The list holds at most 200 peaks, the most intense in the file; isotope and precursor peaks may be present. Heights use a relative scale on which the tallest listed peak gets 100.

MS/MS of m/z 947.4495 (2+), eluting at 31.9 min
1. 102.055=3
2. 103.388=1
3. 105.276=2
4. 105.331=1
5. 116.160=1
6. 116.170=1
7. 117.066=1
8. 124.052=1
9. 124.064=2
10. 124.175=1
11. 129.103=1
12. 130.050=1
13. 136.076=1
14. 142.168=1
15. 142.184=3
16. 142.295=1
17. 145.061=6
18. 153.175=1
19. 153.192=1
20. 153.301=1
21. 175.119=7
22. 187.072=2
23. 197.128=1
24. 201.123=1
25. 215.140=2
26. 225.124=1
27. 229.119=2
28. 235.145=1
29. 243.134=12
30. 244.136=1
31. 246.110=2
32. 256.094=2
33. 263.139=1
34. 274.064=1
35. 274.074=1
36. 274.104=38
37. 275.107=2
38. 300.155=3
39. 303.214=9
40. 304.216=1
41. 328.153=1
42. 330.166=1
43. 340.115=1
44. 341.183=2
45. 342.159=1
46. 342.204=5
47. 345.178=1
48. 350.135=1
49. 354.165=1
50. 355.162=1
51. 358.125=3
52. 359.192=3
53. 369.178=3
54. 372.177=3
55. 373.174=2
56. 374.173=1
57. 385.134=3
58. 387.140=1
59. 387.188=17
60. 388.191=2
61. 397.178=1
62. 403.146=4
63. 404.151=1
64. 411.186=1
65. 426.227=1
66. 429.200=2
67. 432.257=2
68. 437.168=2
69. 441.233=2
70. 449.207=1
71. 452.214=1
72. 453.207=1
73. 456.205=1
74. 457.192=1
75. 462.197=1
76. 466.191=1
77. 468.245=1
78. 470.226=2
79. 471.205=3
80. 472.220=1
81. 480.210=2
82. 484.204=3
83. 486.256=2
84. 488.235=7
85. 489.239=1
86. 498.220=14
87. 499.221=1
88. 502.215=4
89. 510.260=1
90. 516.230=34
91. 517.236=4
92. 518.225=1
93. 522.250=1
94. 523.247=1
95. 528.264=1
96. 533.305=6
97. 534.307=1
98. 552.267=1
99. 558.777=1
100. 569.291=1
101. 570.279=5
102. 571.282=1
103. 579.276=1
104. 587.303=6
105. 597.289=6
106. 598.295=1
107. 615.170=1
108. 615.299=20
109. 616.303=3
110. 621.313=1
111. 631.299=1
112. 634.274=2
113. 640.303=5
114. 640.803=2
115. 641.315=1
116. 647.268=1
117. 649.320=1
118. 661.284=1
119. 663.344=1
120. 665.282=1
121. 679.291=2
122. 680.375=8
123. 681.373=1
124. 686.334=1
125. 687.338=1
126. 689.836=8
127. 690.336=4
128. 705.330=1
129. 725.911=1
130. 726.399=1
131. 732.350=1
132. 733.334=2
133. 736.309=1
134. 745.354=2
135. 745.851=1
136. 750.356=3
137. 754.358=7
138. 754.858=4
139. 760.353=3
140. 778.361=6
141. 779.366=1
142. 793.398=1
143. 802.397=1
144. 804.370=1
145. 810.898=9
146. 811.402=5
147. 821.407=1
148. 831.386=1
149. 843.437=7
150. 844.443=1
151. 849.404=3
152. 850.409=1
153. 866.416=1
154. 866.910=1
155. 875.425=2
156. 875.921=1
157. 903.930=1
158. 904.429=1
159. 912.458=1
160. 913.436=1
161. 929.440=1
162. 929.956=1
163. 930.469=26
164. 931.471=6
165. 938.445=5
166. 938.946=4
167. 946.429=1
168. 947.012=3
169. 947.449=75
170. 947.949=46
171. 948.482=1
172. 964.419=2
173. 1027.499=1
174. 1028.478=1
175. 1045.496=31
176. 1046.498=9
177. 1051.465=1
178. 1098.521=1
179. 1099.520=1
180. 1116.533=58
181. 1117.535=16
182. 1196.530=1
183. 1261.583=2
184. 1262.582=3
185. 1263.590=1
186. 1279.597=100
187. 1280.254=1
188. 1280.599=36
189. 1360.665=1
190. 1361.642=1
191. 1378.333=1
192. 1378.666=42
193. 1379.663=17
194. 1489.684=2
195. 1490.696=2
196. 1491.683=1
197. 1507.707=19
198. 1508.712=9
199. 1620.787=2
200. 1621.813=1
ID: SGELEVYADSYFTEKR
Confidence in the match: 99%
Runners-up: none found
Precursor error: +2.8 ppm | Intensity explained: 88% | Cleavages seen: 15 of 15 | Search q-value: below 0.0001 | Protein: Gliding motility associated protein GldN (Celly_0756, F0RCB1)
Assigned peaks: [(1279.597, "y10"), (947.449, "p²⁺"), (1116.533, "y9"), (947.949, "p²⁺+i"), (1378.666, "y11"), (274.104, "b3"), (1280.599, "y10+i"), (516.230, "b5"), (1045.496, "y8"), (930.469, "y7"), (615.299, "b6"), (1507.707, "y12"), (1379.663, "y11+i"), (387.188, "b4"), (1117.535, "y9+i"), (498.220, "b5-H2O"), (243.134, "int(EL)"), (810.898, "y13²⁺"), (1046.498, "y8+i"), (303.214, "y2"), (1508.712, "y12+i"), (680.375, "y5"), (689.836, "y11²⁺"), (843.437, "y6"), (754.358, "y12²⁺"), (175.119, "y1"), (488.235, "a5"), (597.289, "b6-H2O"), (145.061, "b2"), (778.361, "b7"), (587.303, "a6"), (931.471, "y7+i"), (533.305, "y4"), (342.204, "int(LEV)"), (811.402, "y13²⁺+i"), (640.303, "y10²⁺"), (938.445, "p-H2O²⁺"), (754.858, "y12²⁺+i"), (517.236, "b5+i"), (690.336, "y11²⁺+i"), (938.946, "p-H2O²⁺+i"), (369.178, "b4-H2O"), (359.192, "a4"), (300.155, "int(GEL)"), (102.055, "imm. E"), (849.404, "b8"), (1262.582, "y10-H2O+i"), (616.303, "b6+i"), (372.177, "int(ELE)"), (760.353, "b7-H2O"), (432.257, "y3"), (1489.684, "y12-H2O"), (1261.583, "y10-H2O"), (745.354, "y12-H2O²⁺"), (640.803, "y10²⁺+i"), (964.419, "b9"), (1620.787, "y13"), (187.072, "int(GE)"), (429.200, "int(GELE)"), (437.168, "int(YADS)"), (875.425, "y14²⁺"), (256.094, "b3-H2O"), (229.119, "int(EV)"), (1490.696, "y12-H2O+i"), (246.110, "a3"), (275.107, "b3+i"), (388.191, "b4+i"), (215.140, "int(EL-CO)"), (354.165, "int(ELE-H2O)"), (1360.665, "y11-H2O"), (1098.521, "y9-H2O"), (499.221, "int(SYFT)"), (1028.478, "y8-NH3"), (831.386, "b8-H2O"), (844.443, "y6+i"), (1099.520, "y9-H2O+i"), (136.076, "imm. Y"), (1361.642, "y11-NH3"), (903.930, "y15²⁺"), (225.124, "int(EL-H2O)"), (779.366, "b7+i"), (598.295, "b6-H2O+i"), (866.416, "y14-H2O²⁺"), (745.851, "y12-H2O²⁺+i"), (875.921, "y14²⁺+i"), (201.123, "int(EV-CO)"), (523.247, "y8²⁺"), (681.373, "y5+i"), (350.135, "int(YAD)"), (263.139, "int(VY)"), (631.299, "y10-H2O²⁺"), (1263.590, "y10-H2O+2i"), (1051.465, "b10"), (534.307, "y4+i"), (904.429, "y15²⁺+i"), (235.145, "int(VY-CO)"), (663.344, "y5-NH3"), (304.216, "y2+i"), (821.407, "a8"), (244.136, "int(EL)+i"), (850.409, "b8+i"), (117.066, "a2"), (912.458, "y7-H2O"), (913.436, "y7-NH3"), (449.207, "int(VYAD)"), (489.239, "a5+i")]

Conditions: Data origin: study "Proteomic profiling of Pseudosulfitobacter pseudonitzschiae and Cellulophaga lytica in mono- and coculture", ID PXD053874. Species listed for the study: Cellulophaga lytica and Pseudosulfitobacter pseudonitzschiae. Sample details: material: cells from agar colonies; medium: RMAR agar (1.2% agar). Protein digestion was performed with trypsin. The peptide ions were fragmented by HCD; the mass spectrometer was Orbitrap Exploris 480.